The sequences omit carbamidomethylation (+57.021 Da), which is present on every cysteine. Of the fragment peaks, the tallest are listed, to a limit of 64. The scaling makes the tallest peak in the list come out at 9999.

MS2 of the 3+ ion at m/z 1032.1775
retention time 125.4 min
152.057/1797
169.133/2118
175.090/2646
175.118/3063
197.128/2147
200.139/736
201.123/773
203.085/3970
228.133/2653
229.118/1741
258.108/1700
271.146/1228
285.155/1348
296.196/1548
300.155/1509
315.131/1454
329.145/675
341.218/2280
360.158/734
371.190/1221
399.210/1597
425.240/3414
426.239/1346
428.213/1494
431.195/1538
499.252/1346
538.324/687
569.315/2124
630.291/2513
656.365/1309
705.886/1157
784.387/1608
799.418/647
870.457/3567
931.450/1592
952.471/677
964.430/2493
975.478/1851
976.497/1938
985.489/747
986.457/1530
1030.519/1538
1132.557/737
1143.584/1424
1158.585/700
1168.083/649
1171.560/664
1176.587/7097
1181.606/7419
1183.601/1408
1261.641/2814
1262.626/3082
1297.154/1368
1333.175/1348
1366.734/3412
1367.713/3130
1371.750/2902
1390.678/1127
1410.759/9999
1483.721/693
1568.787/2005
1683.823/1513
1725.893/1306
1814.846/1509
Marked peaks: y(11) at 1181.61 | y(22)++ at 1176.59 | b(2) at 203.09 | y(8) at 870.46 | int(PVVE) at 425.24 | y(13) at 1366.73 | y(1) at 175.12 | y(24)++ at 1261.64 | a(2) at 175.09 | b(7) at 630.29 | y(5) at 569.32 | y(15) at 1568.79 | int(DAA) at 258.11 | y(3) at 399.21 | int(PVV) at 296.20 | b(4) at 431.20 | y(16) at 1683.82 | int(LDA) at 300.16 | y(17) at 1814.85 | int(DAAG) at 315.13 | y(25)++ at 1297.15 | int(LDAA) at 371.19 | y(9) at 985.49 | int(MLD) at 360.16 | int(PVVEI) at 538.32 | y(22)-NH3++ at 1168.08 | y(7) at 799.42
Ranking:
1. AMLDAAGIPVVEIMDSDGKPVDAMVGISHR (confidence 0.90)
PTMs: none
Elemental formula: C132H220N36O43S3
Calculated mass: 3093.5297 Da
Precursor error: -6.1 ppm
Matched intensity: 49%
Backbone bonds with an ion: 17 of 29
Protein match: Transcriptional regulator, LacI family (SPO3684, Q5LM80)
Protein positions: 139-168
Observed mass: 3093.511 Da

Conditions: Organisms in this study: Alteromonas macleodii and Ruegeria pomeroyi DSS-3. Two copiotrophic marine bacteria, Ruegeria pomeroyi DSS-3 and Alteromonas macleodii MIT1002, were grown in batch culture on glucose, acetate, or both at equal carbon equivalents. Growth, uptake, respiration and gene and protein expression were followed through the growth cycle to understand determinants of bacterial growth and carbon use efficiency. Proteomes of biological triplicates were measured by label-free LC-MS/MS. Experimental condition: strain: DSS-3; material: cells; medium: glucose + acetate. Cleaved with trypsin. Measurements were performed with Orbitrap Fusion as the instrument.